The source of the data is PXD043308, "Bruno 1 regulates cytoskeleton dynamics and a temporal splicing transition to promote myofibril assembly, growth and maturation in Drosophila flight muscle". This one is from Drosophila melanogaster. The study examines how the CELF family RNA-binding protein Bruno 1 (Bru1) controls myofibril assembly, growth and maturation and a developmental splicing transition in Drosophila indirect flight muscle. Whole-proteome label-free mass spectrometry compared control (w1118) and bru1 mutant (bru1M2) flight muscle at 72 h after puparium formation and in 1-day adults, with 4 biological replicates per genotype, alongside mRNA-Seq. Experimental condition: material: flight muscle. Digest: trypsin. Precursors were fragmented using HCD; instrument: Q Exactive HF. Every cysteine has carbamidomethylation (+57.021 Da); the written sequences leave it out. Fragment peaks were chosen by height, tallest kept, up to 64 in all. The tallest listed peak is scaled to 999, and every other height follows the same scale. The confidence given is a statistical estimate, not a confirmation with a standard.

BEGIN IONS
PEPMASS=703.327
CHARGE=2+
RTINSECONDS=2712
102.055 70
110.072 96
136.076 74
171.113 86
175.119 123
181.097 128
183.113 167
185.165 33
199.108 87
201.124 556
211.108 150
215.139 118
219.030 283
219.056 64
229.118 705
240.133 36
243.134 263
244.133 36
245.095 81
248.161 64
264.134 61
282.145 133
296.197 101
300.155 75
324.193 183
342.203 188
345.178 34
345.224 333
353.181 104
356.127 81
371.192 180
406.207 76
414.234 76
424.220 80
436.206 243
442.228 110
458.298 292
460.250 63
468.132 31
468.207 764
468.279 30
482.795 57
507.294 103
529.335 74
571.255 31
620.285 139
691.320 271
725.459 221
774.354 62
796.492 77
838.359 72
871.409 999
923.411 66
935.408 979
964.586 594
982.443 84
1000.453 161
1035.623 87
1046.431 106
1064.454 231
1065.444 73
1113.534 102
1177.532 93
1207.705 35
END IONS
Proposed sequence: EVIEPM(+15.99)ACDGLR, 99%
Calculated mass: 1404.6377 Da; Share of listed intensity explained: 64%; Bonds covered: 9 of 11; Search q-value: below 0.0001; Organism: Drosophila melanogaster; Neutral mass: 1404.639 Da; Order taken from the database: E1-V2, G10-L11
Annotation: y1 175.119, y3 345.224, y4 460.250, y5 620.285, y6 691.320, y7 838.359, y8 935.408, y8(2+) 468.207, y9 1064.454, y10 1177.532, b2 229.118, b3 342.203, y7-CH4SO 774.354, y8-CH4SO 871.409, y8-CH4SO(2+) 436.206, y9-CH4SO 1000.453, y9-H2O 1046.431, y10-CH4SO 1113.534, b2-H2O 211.108, b3-H2O 324.193, a1 102.055, a2 201.124, int. GL 171.113, int. IE-CO 215.139, int. IE 243.134, int. PM(+15.99) 245.095